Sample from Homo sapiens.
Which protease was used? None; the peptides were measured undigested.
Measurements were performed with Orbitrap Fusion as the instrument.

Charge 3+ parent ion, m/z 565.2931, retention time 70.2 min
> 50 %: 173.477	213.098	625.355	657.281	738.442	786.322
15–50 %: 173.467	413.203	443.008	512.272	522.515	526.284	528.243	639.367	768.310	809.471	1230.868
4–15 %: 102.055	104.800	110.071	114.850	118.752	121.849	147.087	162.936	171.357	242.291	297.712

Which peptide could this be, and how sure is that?
#1 VPVSEIIAVEETDVHG: 0.99

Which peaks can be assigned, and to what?
y2 = 213.098 | y5 = 528.243 | y6 = 657.281 | y7 = 786.322 | b5 = 512.272 | b6 = 625.355 | b7 = 738.442 | b8 = 809.471 | y7-H2O = 768.310 | internal PVSE = 413.203 | internal PVSEI = 526.284 | internal PVSEII = 639.367 | E immonium = 102.055 | H immonium = 110.071

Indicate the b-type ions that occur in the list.
b5, b6, b7 and b8.

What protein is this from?
Ceramide kinase (CERK, Q8TCT0), residues 52 to 67.

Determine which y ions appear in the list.
y2, y5, y6 and y7.